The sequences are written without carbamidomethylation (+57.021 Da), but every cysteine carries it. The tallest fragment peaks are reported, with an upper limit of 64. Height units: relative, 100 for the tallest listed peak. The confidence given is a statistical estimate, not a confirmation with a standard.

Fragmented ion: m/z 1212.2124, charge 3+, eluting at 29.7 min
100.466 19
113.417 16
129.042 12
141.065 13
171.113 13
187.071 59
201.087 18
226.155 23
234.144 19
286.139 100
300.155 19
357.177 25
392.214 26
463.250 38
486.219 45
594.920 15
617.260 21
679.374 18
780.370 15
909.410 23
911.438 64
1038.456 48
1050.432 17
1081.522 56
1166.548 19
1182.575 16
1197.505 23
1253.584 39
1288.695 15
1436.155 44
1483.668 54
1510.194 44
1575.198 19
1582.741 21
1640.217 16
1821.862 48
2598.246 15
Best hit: GEVAEMFSYEESNPKDPAAVTESKEESTEASASK (0.99)
Modifications: none | Precursor mass error: +0.0 ppm | Bonds covered: 18 of 33 | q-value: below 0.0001 | Protein: H13 protein (H13, Q861Q5) | Protein's organism: Mus musculus | Precursor neutral mass: 3633.615 Da | Stretches of unproven order: G1-E2, S8-N13, P14-D16, P17-A19, T21-E22, S27-E29, S31-A32, S33-K34
Marked peaks: 234.144 y2, 392.214 y4, 463.250 y5, 780.370 y8, 909.410 y9, 1038.456 y10, 1166.548 y11, 1253.584 y12, 1483.668 y14, 1582.741 y15, 1821.862 y18, 911.438 y18²⁺, 1081.522 y21²⁺, 1436.155 y27²⁺, 1575.198 y29²⁺, 187.071 b2, 286.139 b3, 357.177 b4, 486.219 b5, 617.260 b6, 171.113 internal-VA, 201.087 internal-AE, 226.155 internal-PK, 300.155 internal-EVA

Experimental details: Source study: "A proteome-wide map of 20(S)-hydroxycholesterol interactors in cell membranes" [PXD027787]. The sample originates from Mus musculus. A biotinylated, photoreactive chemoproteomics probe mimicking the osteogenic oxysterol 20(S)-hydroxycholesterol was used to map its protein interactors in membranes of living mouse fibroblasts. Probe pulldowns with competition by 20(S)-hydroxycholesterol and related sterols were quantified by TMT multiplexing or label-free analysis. Recorded for this sample: strain: NIH3T3; material: cell lysate; extract: biotinylated 20(S)-hydroxycholesterol probe pulldown. Digestion was done with trypsin. Ion dissociation was performed by HCD.